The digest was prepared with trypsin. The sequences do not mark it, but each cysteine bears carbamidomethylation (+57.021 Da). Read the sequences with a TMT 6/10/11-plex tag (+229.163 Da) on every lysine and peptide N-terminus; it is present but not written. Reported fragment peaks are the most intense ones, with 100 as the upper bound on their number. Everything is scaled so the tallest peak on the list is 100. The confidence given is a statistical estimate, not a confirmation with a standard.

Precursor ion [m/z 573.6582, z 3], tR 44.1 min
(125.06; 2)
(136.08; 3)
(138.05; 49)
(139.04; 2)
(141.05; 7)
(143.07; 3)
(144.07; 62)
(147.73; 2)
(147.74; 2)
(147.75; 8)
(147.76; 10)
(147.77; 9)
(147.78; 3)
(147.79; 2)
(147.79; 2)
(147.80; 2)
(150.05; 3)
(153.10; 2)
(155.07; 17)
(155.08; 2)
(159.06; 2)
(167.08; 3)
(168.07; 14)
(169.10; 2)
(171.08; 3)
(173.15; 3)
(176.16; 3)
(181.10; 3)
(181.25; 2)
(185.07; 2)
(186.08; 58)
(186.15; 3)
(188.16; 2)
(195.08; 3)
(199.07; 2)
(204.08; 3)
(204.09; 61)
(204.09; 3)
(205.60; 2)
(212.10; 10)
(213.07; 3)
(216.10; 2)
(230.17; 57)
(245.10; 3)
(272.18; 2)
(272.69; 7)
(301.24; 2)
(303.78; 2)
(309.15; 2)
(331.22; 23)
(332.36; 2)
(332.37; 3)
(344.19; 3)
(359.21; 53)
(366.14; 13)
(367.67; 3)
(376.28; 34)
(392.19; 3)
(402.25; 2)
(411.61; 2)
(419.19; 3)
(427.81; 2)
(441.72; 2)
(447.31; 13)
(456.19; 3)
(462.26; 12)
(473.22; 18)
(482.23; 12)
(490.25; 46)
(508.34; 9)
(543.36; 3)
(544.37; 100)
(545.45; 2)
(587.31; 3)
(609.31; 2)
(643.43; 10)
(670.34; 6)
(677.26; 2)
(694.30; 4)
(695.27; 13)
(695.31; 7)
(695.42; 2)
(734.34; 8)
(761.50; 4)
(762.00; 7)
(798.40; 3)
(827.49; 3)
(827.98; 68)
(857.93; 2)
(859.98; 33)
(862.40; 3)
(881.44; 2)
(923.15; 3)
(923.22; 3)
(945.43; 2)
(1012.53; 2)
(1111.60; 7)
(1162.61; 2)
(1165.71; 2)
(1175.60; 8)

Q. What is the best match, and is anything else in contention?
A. EMPM[+15.9949]QTLVPAK (99%)

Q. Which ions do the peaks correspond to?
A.
230.17,whole tag
272.69,y3^2+
331.22,a1
359.21,b1
376.28,y1
447.31,y2
462.26,a2
490.25,b2
544.37,y3
587.31,b3
643.43,y4
670.34,b4-CH4SO
734.34,b4
798.40,b5-CH4SO
859.98,p^2+
862.40,b5
945.43,b6-H2O
1012.53,b7-CH4SO
1111.60,b8-CH4SO
1165.71,y9-CH4SO
1175.60,b8

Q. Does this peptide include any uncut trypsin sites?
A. Count: 0.

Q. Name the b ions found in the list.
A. b1, b2, b3, b4, b5 and b8.

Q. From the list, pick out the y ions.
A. y1, y2, y3 and y4.

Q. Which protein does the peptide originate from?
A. Prosaposin (PSAP, P07602), residues 276 to 286.